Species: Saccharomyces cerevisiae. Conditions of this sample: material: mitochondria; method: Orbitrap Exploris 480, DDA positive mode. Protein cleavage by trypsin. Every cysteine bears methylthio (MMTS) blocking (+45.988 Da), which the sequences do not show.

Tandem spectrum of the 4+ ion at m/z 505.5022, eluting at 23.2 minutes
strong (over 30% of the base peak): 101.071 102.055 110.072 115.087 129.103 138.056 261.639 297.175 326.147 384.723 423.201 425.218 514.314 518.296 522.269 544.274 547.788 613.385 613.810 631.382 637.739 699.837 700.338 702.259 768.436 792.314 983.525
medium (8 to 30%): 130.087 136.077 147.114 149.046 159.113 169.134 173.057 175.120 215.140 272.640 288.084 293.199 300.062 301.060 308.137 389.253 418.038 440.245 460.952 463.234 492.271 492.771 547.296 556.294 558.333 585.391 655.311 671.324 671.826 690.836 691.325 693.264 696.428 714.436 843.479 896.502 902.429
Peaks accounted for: y1 +R = 175.120, y3 +LT = 389.253, y4 +E = 518.296, y5 +L = 631.382, y6 +H = 768.436, y6²⁺ = 384.723, y7 +Q = 896.502, y8 +S = 983.525, y8²⁺ = 492.271, y9²⁺ +Q = 556.294, y10²⁺ +D = 613.810, y11²⁺ +D = 671.324, y12²⁺ +G = 699.837, b3 +STH = 326.147, b4 +V = 425.218, b5 +P = 522.269, b5²⁺ = 261.639, y7-NH3²⁺ = 440.245, y9-H2O²⁺ = 547.296, y9-NH3²⁺ = 547.788, y12-H2O²⁺ = 690.836, y12-NH3²⁺ = 691.325, b3-H2O = 308.137, int. GD = 173.057, int. LT = 215.140, int. GDD = 288.084, immonium Q = 101.071, immonium E = 102.055, immonium H = 110.072, y8²⁺ iso1 = 492.771, y11²⁺ iso1 = 671.826, y12²⁺ iso1 = 700.338
Proposed peptide: STHVPVGDDQSQHLELTR
Confidence: confident, 99%
Elemental formula: C84H135N27O31; Precursor mass error: -1.0 ppm; Bond coverage: 14 of 17; From protein: Tryptophan--tRNA ligase, mitochondrial (MSW1, P04803); Protein positions: 190-207; Species: Saccharomyces cerevisiae; Residues whose order the peaks leave open: S1-H3, L16-T17